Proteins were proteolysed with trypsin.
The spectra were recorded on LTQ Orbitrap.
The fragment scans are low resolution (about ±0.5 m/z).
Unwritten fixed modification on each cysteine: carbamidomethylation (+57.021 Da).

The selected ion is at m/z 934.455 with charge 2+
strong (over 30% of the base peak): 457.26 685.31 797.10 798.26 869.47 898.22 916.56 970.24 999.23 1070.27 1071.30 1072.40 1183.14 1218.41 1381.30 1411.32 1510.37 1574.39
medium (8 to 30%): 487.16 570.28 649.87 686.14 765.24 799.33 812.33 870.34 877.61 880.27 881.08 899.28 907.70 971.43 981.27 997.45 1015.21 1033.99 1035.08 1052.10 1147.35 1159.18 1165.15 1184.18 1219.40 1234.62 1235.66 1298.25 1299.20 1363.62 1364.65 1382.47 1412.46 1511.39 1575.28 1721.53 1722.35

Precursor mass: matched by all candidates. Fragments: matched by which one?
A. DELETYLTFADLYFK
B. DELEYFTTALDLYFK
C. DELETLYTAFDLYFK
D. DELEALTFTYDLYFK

B. Matched b and y fragment ions: 12 for A, 22 for B, 12 for C and 12 for D.

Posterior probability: 0.99
Interpreted peaks:
m/z 457.26: y3
m/z 487.16: b4
m/z 570.28: y4
m/z 649.87: b5
m/z 685.31: y5
m/z 686.14: y5+i
m/z 797.10: b6
m/z 798.26: y6
m/z 799.33: y6+i
m/z 812.33: y13^2
m/z 869.47: y7
m/z 870.34: y7+i
m/z 880.27: b7-H2O
m/z 881.08: b7-H2O+i
m/z 898.22: b7
m/z 899.28: b7+i
m/z 970.24: y8
m/z 971.43: y8+i
m/z 981.27: b8-H2O
m/z 999.23: b8
m/z 1070.27: b9
m/z 1071.30: y9
m/z 1072.40: y9+i
m/z 1183.14: b10
m/z 1184.18: b10+i
m/z 1218.41: y10
m/z 1219.40: y10+i
m/z 1298.25: b11
m/z 1299.20: b11+i
m/z 1381.30: y11
m/z 1382.47: y11+i
m/z 1411.32: b12
m/z 1412.46: b12+i
m/z 1510.37: y12
m/z 1511.39: y12+i
m/z 1574.39: b13
m/z 1575.28: b13+i
m/z 1721.53: b14
m/z 1722.35: b14+i